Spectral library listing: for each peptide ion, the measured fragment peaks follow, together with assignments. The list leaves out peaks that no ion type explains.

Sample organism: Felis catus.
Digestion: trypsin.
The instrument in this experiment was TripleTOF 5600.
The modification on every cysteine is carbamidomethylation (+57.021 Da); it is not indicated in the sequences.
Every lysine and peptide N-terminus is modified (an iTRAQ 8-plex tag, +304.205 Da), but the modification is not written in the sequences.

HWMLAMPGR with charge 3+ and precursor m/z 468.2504
[110.072:33.3] (H immonium)
[155.082:6.3] (internal PG)
[158.092:7.4] (y1-NH3)
[159.093:100.0] (W immonium)
[175.122:23.4] (y1)
[221.637:8.0] (b1++)
[312.168:32.5] (y3-NH3)
[316.171:8.2] (internal MLA)
[329.195:15.6] (y3)
[442.276:52.1] (b1)
[460.234:10.7] (y4)
[531.275:28.3] (y5)
[628.351:9.1] (b2)
[644.347:24.5] (y6)
[775.400:18.9] (y7)
[961.480:7.1] (y8)
Conf.: 99%

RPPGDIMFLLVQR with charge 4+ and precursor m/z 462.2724
[104.052:17.1] (M immonium)
[158.095:10.3] (y1-NH3)
[175.120:43.2] (y1)
[228.136:11.4] (internal VQ)
[286.155:31.4] (y2-NH3)
[303.179:21.9] (y2)
[305.213:11.4] (whole tag)
[367.162:19.3] (internal PPGD)
[402.246:65.2] (y3)
[414.237:100.0] (b5++)
[498.303:8.1] (y4-NH3)
[515.323:69.1] (y4)
[628.405:12.4] (y5)
[775.468:13.3] (y6)
[827.467:35.2] (b5)
[940.545:16.2] (b6)
[1043.597:21.2] (a7)
[1071.592:30.5] (b7)
[1190.669:7.6] (a8)
[1218.665:20.9] (b8)
Conf.: 99%

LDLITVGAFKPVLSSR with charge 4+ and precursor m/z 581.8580
[169.134:9.1] (internal PV-CO)
[175.120:19.0] (y1)
[197.130:12.4] (internal PV)
[215.140:4.8] (internal IT)
[272.171:20.8] (y5-H2O++)
[310.210:5.3] (internal PVL)
[349.181:5.9] (y3)
[418.304:12.1] (b1)
[533.323:100.0] (b2)
[561.331:4.2] (y5)
[646.383:8.9] (y9-NH3++)
[646.409:44.8] (b3)
[658.388:49.3] (y6)
[683.400:9.9] (y10++)
[759.504:8.4] (b4)
[842.526:21.5] (b5-H2O)
[860.553:3.7] (b5)
[1090.703:6.5] (y7)
[1237.759:6.0] (y8)
[1308.784:5.0] (y9)
[1464.899:3.6] (y11)
[1565.937:8.3] (y12)
Conf.: 99%